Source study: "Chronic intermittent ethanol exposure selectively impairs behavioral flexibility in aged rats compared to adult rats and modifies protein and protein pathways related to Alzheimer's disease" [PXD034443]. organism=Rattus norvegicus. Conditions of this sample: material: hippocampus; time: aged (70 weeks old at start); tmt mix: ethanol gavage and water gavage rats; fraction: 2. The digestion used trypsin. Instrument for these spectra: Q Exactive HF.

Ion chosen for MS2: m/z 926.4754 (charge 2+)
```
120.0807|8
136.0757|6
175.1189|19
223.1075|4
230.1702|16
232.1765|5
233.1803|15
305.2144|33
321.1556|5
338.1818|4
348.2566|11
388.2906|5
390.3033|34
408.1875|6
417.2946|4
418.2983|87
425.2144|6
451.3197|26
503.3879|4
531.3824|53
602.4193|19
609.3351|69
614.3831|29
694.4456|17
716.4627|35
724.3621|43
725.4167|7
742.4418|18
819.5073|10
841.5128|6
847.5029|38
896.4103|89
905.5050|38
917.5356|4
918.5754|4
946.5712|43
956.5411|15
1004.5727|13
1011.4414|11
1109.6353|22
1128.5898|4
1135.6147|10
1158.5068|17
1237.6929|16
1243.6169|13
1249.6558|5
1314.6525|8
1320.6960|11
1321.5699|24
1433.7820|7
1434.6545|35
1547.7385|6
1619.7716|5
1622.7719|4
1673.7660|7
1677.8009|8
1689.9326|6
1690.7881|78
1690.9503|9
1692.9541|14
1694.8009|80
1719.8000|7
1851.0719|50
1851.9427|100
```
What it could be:
1. (+304.21)-ILYFDGDDAISYR - 0.99
Mods: a TMTpro tag on the N-terminus; Molecular formula: C79[13C]7H127N17[15N]2O26; Monoisotopic mass: 1850.9375 Da; Explained intensity: 51%; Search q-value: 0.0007; Protein: Contactin-associated protein 1 (Cntnap1, P97846); Protein's organism: Rattus norvegicus; Order taken from the database: G6-D7
Peak labels:
```
120.0807|8 "Imm-F"
136.0757|6 "Imm-Y"
175.1189|19 "y1"
223.1075|4 "none"
230.1702|16 "none"
232.1765|5 "none"
233.1803|15 "none"
305.2144|33 "tag ion"
321.1556|5 "y2-NH3"
338.1818|4 "y2"
348.2566|11 "none"
388.2906|5 "none"
390.3033|34 "a1"
408.1875|6 "y3-NH3"
417.2946|4 "none"
418.2983|87 "b1"
425.2144|6 "y3"
451.3197|26 "none"
503.3879|4 "a2"
531.3824|53 "b2"
602.4193|19 "none"
609.3351|69 "y5"
614.3831|29 "none"
694.4456|17 "b3"
716.4627|35 "none"
724.3621|43 "y6"
725.4167|7 "none"
742.4418|18 "none"
819.5073|10 "none"
841.5128|6 "b4"
847.5029|38 "none"
896.4103|89 "y8"
905.5050|38 "none"
917.5356|4 "none"
918.5754|4 "none"
946.5712|43 "none"
956.5411|15 "b5"
1004.5727|13 "none"
1011.4414|11 "y9"
1109.6353|22 "none"
1128.5898|4 "b7"
1135.6147|10 "none"
1158.5068|17 "y10"
1237.6929|16 "none"
1243.6169|13 "b8"
1249.6558|5 "none"
1314.6525|8 "b9"
1320.6960|11 "none"
1321.5699|24 "y11"
1433.7820|7 "none"
1434.6545|35 "y12"
1547.7385|6 "none"
1619.7716|5 "none"
1622.7719|4 "none"
1673.7660|7 "none"
1677.8009|8 "none"
1689.9326|6 "none"
1690.7881|78 "none"
1690.9503|9 "none"
1692.9541|14 "none"
1694.8009|80 "none"
1719.8000|7 "none"
1851.0719|50 "none"
1851.9427|100 "prec"
```